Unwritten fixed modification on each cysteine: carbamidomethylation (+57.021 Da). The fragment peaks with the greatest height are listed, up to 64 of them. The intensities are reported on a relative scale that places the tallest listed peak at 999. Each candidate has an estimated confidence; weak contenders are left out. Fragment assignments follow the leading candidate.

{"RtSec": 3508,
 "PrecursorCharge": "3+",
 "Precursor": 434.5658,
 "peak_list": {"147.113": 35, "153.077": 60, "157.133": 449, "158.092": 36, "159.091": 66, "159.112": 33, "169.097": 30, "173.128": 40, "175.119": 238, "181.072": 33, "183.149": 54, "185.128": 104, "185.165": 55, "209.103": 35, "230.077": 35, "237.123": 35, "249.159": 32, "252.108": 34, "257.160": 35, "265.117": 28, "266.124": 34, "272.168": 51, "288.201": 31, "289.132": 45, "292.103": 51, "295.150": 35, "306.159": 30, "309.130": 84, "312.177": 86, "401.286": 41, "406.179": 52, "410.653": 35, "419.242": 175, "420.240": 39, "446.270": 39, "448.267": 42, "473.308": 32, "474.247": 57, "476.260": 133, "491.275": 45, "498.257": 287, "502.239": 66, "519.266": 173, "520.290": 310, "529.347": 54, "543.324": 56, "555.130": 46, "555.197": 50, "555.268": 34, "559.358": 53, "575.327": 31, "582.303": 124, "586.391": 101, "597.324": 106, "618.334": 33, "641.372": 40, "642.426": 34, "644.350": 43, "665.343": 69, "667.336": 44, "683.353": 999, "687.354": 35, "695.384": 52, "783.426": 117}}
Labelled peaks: [(175.12, "y1 +R"), (312.18, "y2 +H"), (498.26, "y3 +W"), (597.32, "y4 +V"), (783.43, "y6 +VS"), (181.07, "b1 +[Carbamyl]-H"), (252.11, "b2 +A"), (309.13, "b3 +G"), (406.18, "b4 +P"), (519.27, "b5 +I"), (618.33, "b6 +V"), (158.09, "y1-NH3"), (295.15, "y2-NH3"), (667.34, "y5-NH3"), (687.35, "b7-H2O"), (153.08, "a1"), (491.28, "a5"), (159.09, "immonium W")]
Candidates, best first:
  [Carbamyl]-HAGPIVSVWHR [0.99]
Mods: carbamylation on the N-terminus
Elemental formula: C59H88N20O14
Protein match: Regulation of nuclear pre-mRNA domain-containing protein 1B (RPRD1B, Q9NQG5)
Protein positions: 36-46
Protein's organism: Homo sapiens
Residues whose order the peaks leave open: none

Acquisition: Species sampled: Homo sapiens. Experimental condition: strain: NB4; material: cells; medium: RPMI-1640; method: label-free nanoLC-MS/MS, Q Exactive, Top10 HCD. For digestion, trypsin was used. Fragmentation was done with HCD.